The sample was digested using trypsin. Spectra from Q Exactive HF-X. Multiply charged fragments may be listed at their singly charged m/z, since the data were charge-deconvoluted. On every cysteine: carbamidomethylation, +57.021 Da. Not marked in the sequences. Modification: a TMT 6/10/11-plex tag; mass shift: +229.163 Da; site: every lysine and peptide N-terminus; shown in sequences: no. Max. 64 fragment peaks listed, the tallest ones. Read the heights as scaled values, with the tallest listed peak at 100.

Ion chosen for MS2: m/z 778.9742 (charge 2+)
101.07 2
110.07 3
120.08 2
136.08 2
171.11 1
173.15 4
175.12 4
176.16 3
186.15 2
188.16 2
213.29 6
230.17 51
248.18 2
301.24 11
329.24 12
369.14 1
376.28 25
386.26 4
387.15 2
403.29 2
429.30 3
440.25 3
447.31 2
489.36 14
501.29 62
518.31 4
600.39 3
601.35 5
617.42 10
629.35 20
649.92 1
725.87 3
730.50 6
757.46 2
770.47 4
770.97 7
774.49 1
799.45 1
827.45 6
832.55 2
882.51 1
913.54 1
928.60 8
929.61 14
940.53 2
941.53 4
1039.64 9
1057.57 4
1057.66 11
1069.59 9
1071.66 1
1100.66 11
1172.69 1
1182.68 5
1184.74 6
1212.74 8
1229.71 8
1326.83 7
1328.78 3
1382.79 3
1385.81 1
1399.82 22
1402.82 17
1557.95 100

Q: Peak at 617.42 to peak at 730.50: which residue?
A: Difference 113.08, in line with leucine or isoleucine (L/I) (residue mass 113.08).

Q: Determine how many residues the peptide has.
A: 10 residues in total.

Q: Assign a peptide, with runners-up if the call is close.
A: VGDQPTLQLK, near certain, 99%

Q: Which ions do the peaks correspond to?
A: imm Q = 101.07 | tag ion = 230.17 | a1+ = 301.24 | b1+ = 329.24 | y1+ = 376.28 | b2+ = 386.26 | QPTL internal = 440.25 | y2+ = 489.36 | b3+ = 501.29 | y3-NH3+ = 600.39 | a4+ = 601.35 | y3+ = 617.42 | b4+ = 629.35 | y4+ = 730.50 | a6+ = 799.45 | b6+ = 827.45 | y6+ = 928.60 | b7+ = 940.53 | y7-NH3+ = 1039.64

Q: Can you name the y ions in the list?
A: y1, y2, y3, y4 and y6.

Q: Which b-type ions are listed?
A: b1, b2, b3, b4, b6 and b7.

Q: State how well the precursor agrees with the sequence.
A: Error in ppm: -0.1 (calculated m/z 778.9742).